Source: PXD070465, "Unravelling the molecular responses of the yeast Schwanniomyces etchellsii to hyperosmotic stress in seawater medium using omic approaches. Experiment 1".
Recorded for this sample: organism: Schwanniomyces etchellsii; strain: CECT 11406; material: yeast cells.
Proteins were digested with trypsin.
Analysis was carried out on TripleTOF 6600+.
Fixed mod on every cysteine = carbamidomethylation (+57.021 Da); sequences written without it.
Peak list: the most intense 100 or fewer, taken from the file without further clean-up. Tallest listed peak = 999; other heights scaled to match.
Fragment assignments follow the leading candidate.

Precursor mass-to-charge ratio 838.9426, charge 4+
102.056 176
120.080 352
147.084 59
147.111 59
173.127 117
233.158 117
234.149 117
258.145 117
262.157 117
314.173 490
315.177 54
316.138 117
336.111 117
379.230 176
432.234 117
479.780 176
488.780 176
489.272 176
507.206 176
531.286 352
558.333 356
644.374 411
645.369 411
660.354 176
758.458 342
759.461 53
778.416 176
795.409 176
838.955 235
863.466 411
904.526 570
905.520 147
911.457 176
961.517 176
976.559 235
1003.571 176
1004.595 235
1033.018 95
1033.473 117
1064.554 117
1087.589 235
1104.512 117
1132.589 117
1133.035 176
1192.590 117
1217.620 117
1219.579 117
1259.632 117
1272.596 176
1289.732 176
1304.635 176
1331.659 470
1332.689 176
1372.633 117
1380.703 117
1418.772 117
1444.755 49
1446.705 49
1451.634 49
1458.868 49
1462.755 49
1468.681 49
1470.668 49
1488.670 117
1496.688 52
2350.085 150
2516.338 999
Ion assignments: y1 147.111, y5 558.333, y10 1087.589, y12 1331.659, y13 1444.755, y16^2+ 911.457, b8 863.466, b8^2+ 432.234, b9 976.559, b9^2+ 488.780, b12 1289.732, b12^2+ 645.369, y14-H2O^2+ 795.409, b9-H2O^2+ 479.780, int EVDY 507.206, imm. E 102.056
Likeliest peptide: IGHKVEAQILEALEVDYIDESEVLTPADKK 90%
PTMs: none; Formula: C149H242N36O51; Calculated mass: 3351.7450 Da; Intensity explained: 29%; Order taken from the database: I1-Q8, L10-A12, L13-E14, V15-Y17, D19-E20, S21-T25, P26-K29